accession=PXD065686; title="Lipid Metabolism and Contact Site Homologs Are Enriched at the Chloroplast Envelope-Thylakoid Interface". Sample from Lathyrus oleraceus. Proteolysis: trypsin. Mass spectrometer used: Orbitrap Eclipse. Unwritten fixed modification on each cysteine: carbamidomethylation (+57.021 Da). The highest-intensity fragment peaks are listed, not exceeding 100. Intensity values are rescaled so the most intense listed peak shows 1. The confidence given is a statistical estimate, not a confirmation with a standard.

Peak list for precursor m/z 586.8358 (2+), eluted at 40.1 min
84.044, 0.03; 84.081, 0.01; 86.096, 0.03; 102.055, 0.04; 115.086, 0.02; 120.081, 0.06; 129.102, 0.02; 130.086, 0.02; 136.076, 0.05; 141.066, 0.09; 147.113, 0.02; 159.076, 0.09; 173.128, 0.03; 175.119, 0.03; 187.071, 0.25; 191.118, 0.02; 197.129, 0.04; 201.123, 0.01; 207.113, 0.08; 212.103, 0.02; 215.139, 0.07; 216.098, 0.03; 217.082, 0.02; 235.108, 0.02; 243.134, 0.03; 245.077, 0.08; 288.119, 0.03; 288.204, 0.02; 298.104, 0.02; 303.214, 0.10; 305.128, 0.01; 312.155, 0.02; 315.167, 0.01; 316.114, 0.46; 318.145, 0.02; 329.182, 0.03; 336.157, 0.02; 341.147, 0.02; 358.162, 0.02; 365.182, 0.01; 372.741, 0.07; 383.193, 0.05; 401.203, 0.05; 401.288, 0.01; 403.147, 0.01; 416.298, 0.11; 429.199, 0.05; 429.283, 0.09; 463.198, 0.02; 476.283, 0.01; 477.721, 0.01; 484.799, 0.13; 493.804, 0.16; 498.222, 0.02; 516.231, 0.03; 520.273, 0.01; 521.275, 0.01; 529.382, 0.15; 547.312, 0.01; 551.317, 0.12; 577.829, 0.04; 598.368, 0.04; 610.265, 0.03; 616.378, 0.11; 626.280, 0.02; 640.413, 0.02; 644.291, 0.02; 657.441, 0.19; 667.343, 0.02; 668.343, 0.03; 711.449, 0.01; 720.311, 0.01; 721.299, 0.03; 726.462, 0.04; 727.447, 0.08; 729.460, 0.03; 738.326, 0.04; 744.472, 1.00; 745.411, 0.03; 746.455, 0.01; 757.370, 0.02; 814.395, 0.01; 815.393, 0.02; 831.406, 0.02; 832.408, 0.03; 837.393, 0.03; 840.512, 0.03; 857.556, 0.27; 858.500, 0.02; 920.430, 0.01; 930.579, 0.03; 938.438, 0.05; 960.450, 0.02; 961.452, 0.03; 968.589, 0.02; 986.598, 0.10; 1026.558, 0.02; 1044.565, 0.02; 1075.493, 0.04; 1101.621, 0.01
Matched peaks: y(6)+ 744.47 | b(3)+ 316.11 | y(7)+ 857.56 | b(2)+ 187.07 | y(5)+ 657.44 | y(8)++ 493.80 | y(4)+ 529.38 | y(8)-H2O++ 484.80 | y(9)++ 551.32 | y(3)+ 416.30 | y(2)+ 303.21 | y(8)+ 986.60 | a(2)+ 159.08 | y(7)++ 429.28 | y(6)-NH3+ 727.45 | internal DE 245.08 | y(6)++ 372.74 | internal EI-CO 215.14 | b(4)+ 429.20 | a(4)+ 401.20 | parent-H2O++ 577.83 | Imm-E 102.06 | y(6)-H2O+ 726.46 | internal ISQ 329.18 | Imm-L/I 86.10 | internal EI 243.13 | a(3)+ 288.12 | internal SQ 216.10 | internal IS-CO 173.13 | Imm-E-H2O 84.04 | b(5)+ 516.23 | y(1)+ 147.11 | y(5)-NH3+ 640.41 | b(3)-H2O+ 298.10 | b(7)+ 757.37 | b(9)+ 1026.56 | y(8)-H2O+ 968.59 | b(6)+ 644.29 | internal DE-CO 217.08 | y(1)-NH3+ 130.09 | b(5)-H2O+ 498.22 | y(1)-H2O+ 129.10 | internal DEI 358.16 | b(6)-H2O+ 626.28 | internal IS 201.12 | y(9)+ 1101.62 | Imm-K-NH3 84.08
Likeliest peptide: ADEISQIIRK, 0.99
Monoisotopic mass: 1171.6561 Da | Precursor mass error: +0.8 ppm | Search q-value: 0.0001 | Observed mass: 1171.657 Da